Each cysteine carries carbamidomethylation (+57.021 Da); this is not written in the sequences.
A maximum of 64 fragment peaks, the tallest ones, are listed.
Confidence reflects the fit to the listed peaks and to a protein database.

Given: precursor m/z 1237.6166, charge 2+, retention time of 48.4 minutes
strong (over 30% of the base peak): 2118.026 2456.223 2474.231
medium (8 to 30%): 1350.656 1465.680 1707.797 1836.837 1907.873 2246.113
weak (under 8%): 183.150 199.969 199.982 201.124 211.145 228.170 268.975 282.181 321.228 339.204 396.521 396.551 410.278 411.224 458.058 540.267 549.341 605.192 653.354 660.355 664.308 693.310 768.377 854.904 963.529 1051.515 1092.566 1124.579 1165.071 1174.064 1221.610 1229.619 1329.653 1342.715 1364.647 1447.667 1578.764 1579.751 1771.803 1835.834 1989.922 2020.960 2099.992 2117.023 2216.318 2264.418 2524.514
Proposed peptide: EVKPLAEEIDEEERFPSETVK, probability 0.99
Modifications: none | Formula: C108H172N26O40 | Precursor error: -1.5 ppm | Explained intensity: 77% | Bonds covered: 13 of 20 | From protein: Cyclohex-1-ene-1-carbonyl-CoA dehydrogenase (bcd, A0A0B7GY05) | Residues: 23-43 | Precursor neutral mass: 2473.219 Da | Order not shown by the fragments: E1-V2, R14-F15, P16-K21
Fragment assignments: 183.150 (internal PL-CO); 201.124 (a2); 211.145 (internal PL); 228.170 (y2-H2O); 282.181 (internal PLA); 339.204 (b3-H2O); 410.278 (internal KPLA); 411.224 (internal PLAE); 540.267 (internal PLAEE); 549.341 (b5-H2O); 653.354 (internal PLAEEI); 660.355 (y6); 963.529 (y8); 1092.566 (y9); 1124.579 (b10); 1221.610 (y10); 1350.656 (y11); 1364.647 (b12-H2O); 1447.667 (y12-H2O); 1465.680 (y12); 1578.764 (y13); 1707.797 (y14); 1836.837 (y15); 1907.873 (y16); 2020.960 (y17); 2099.992 (y18-H2O); 2118.026 (y18); 2246.113 (y19); 2474.231 (p)

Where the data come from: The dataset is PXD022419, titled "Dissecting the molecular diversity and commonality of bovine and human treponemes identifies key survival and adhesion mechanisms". Experimental condition: organism: Treponema phagedenis; material: cell pellet. Proteolysis: trypsin. Analysis was carried out on Q Exactive.